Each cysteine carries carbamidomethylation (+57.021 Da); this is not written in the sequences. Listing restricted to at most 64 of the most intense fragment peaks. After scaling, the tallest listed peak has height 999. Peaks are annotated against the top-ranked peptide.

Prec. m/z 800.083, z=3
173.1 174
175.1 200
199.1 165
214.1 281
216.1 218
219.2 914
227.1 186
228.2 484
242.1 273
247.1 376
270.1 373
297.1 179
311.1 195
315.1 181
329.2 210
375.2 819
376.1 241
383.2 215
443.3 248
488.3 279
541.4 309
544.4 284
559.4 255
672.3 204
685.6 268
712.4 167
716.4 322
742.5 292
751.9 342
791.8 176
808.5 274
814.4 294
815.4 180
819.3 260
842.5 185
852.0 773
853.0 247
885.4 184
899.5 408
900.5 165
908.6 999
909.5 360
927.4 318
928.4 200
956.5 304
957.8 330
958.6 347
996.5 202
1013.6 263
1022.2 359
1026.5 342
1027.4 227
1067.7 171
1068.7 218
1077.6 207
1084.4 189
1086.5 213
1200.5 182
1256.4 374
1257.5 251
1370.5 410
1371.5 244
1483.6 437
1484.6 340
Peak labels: 270.1 y2; 383.2 y3; 541.4 y5; 672.3 y6; 819.3 y7; 956.5 y8; 1084.4 y9; 1256.4 y11; 1370.5 y12; 1483.6 y13; 742.5 y13²⁺; 791.8 y14²⁺; 842.5 y15²⁺; 899.5 y16²⁺; 247.1 b2; 375.2 b3; 488.3 b4; 1067.7 y19-H2O²⁺; 219.2 a2; 376.1 b3 isotope; 1257.5 y11 isotope; 1371.5 y12 isotope; 1484.6 y13 isotope
Sequence: FVQLINTVLNGDQHFMSALDK[Label:13C(6)15N(2)]
Chance of being right: 0.99
Modifications: a heavy SILAC label on K21; Monoisotopic mass: 2397.2242 Da; Matched intensity: 40%; Cleavages seen: 16 of 20; Protein's organism: Homo sapiens; Measured neutral mass: 2397.227 Da; Order not shown by the fragments: F1-V2, G11-D12, S17-A18, D20-K21

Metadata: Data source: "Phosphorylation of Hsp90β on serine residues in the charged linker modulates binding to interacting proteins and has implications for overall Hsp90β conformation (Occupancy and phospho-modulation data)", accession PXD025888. Source organism: Homo sapiens. The mass spectrometer used for acquisition was Orbitrap Fusion. Fragments were measured at unit resolution, so match them within 0.5 m/z.